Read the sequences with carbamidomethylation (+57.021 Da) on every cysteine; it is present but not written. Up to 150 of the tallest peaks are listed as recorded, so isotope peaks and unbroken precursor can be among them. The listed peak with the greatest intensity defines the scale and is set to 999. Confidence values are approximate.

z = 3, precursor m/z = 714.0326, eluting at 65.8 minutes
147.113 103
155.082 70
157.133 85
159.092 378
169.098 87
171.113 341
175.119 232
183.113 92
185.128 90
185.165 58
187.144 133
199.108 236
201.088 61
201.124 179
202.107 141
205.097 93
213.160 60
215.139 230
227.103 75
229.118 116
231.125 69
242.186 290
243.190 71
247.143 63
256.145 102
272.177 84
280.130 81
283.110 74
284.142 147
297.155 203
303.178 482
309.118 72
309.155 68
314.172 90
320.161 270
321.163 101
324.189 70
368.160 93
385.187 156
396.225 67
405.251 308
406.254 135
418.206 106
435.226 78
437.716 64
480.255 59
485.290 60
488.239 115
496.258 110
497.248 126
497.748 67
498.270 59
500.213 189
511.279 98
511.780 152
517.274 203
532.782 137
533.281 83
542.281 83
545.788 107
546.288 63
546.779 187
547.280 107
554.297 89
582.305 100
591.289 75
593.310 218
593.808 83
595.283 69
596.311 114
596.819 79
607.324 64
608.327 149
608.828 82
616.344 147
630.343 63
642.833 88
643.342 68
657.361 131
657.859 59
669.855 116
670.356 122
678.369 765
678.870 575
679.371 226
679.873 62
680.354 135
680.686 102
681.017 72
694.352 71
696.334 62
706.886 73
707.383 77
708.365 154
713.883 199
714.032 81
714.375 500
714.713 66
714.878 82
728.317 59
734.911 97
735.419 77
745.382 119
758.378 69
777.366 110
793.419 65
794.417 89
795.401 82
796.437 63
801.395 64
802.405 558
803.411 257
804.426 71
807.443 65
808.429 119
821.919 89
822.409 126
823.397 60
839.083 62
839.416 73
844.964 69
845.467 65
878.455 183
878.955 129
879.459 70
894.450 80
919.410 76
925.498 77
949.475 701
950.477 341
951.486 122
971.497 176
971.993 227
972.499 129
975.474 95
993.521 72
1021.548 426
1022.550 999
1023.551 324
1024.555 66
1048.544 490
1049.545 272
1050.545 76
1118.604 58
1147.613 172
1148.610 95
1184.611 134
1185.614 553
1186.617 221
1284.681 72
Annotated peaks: 175.119 = y1; 303.178 = y3; 418.206 = y4; 517.274 = y5; 616.344 = y6; 745.382 = y7; 802.405 = y8; 949.475 = y9; 1048.544 = y10; 1147.613 = y11; 1284.681 = y12; 642.833 = y12++; 706.886 = y13++; 821.919 = y15++; 878.455 = y16++; 971.497 = y17++; 680.354 = y18+++; 199.108 = b2; 385.187 = b3; 498.270 = b4; 728.317 = b6; 497.248 = b8++; 546.779 = b9++; 596.311 = b10++; 669.855 = b11++; 480.255 = b4-H2O; 595.283 = b5-H2O; 975.474 = b8-H2O; 488.239 = b8-H2O++; 171.113 = a2; 708.365 = p-NH3+++; 714.032 = p+++; 314.172 = internal VVD; 159.092 = immonium W; 497.748 = b8++ 13C; 547.280 = b9++ 13C; 670.356 = b11++ 13C; 680.686 = y18+++ 13C; 681.017 = y18+++ 13C2; 707.383 = y13++ 13C; 803.411 = y8 13C; 878.955 = y16++ 13C; 879.459 = y16++ 13C2; 950.477 = y9 13C; 951.486 = y9 13C2; 971.993 = y17++ 13C; 972.499 = y17++ 13C2; 1049.545 = y10 13C; 1050.545 = y10 13C2; 1148.610 = y11 13C
Shortlist:
- TPWLDDKHVVFGEVVDGAR (very strong, 99%)
Modifications: none; Formula: C97H146N26O29; Error: +0.5 ppm; Backbone bonds with an ion: 16 of 18; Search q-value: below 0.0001; From protein: peptidylprolyl isomerase (Esi_0197_0055, D8LHP1); Protein positions: 291-309; Species: Ectocarpus siliculosus; Precursor neutral mass: 2139.076 Da; Stretches of unproven order: G17-A18

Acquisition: In terms of species, the sample is from Ectocarpus siliculosus. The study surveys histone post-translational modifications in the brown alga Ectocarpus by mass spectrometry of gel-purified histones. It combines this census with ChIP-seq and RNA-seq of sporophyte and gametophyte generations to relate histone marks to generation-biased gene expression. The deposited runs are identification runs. Experimental condition: strain: Ec32; material: histones from isolated nuclei; extract: acid-extracted histones, SDS-PAGE gel band, protease digest. enzyme=trypsin. Fragmentation: HCD; instrument: Q Exactive HF-X.